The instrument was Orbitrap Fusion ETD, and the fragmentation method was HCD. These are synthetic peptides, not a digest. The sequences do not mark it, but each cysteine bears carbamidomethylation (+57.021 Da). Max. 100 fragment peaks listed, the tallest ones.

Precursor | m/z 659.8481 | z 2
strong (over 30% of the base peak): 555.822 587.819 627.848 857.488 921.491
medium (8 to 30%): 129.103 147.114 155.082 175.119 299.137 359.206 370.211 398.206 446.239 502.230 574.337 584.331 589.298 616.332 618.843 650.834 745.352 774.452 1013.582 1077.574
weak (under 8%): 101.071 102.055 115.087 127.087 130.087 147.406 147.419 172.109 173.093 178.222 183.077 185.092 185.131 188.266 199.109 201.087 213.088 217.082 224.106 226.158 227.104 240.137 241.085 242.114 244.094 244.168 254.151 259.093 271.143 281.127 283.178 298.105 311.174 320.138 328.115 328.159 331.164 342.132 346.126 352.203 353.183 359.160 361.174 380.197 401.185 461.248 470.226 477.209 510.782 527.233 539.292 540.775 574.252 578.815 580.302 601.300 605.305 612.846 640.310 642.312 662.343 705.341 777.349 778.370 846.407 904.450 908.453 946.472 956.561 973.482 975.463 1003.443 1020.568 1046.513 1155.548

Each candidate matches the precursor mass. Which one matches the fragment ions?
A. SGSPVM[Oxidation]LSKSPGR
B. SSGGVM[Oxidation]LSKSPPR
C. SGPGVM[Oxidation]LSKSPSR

(C)
Tally of matched b and y ions: 4 for A, 3 for B and 17 for C.

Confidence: confident
Marked peaks:
175.119,y1+
359.206,y3+
446.239,y4+
574.337,y5+
774.452,y7+
921.491,y8+
461.248,y8++
1020.568,y9+
510.782,y9++
1077.574,y10+
539.292,y10++
587.819,y11++
616.332,y12++
242.114,b3+
299.137,b4+
398.206,b5+
745.352,b8+
857.488,y8-CH4SO+
904.450,y8-NH3+
956.561,y9-CH4SO+
1013.582,y10-CH4SO+
555.822,y11-CH4SO++
578.815,y11-H2O++
584.331,y12-CH4SO++
224.106,b3-H2O+
281.127,b4-H2O+
380.197,b5-H2O+
527.233,b6-H2O+
640.310,b7-H2O+
271.143,a4+
370.211,a5+
627.848,prec-CH4SO++
650.834,prec-H2O++
127.087,internal GP-CO
155.082,internal GP
185.092,internal SP
254.151,internal PGV
311.174,internal GPGV
401.185,internal PGVM[Oxidation]
601.300,internal PGVM[Oxidation]LS